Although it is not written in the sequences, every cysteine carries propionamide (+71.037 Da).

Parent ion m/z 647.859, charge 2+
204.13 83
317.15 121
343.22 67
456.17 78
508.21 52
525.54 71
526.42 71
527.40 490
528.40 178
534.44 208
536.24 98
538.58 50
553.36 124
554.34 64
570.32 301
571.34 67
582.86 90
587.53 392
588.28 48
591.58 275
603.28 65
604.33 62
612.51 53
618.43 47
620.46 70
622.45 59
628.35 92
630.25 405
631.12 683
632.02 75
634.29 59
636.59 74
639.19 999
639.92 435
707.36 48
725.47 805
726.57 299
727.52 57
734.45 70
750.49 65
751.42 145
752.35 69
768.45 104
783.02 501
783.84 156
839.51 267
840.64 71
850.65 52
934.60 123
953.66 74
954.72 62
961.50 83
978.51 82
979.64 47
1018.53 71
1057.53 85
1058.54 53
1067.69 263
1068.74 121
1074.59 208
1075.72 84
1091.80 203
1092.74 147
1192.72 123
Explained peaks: [(639.19, "p-H2O 2+"), (725.47, "y7"), (527.40, "y5"), (570.32, "b5"), (726.57, "y7 iso1"), (591.58, "y11 2+"), (839.51, "y8"), (1067.69, "y10"), (534.44, "y10 2+"), (1074.59, "b10-NH3"), (528.40, "y5 iso1"), (751.42, "b7-NH3"), (553.36, "b5-NH3"), (317.15, "y3"), (1068.74, "y10 iso1"), (768.45, "b7"), (628.35, "y6"), (1075.72, "b10-NH3 iso1"), (204.13, "y2"), (961.50, "b9-NH3"), (978.51, "b9"), (456.17, "b4"), (953.66, "y9"), (840.64, "y8 iso1"), (752.35, "b7-NH3 iso1"), (571.34, "b5 iso1"), (750.49, "b7-H2O"), (979.64, "b9 iso1")]
First choice: INNNNPTPLLGK (confident)
Matched intensity: 55%
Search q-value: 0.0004
Precursor neutral mass: 1293.703 Da
Order taken from the database: P8-L9, G11-K12

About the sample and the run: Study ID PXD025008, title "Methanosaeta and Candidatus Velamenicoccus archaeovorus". Recorded for this sample: run type: fraction series; organism: Methanosaeta and Candidatus Velamenicoccus archaeovorus (enrichment culture); material: cells; medium: methanogenic medium with limonene as carbon source; fraction: gel slice 01. The proteins underwent trypsin digestion. Spectra were recorded on LTQ Orbitrap Velos using CID fragmentation. MS2 resolution: low (0.5 m/z tolerance).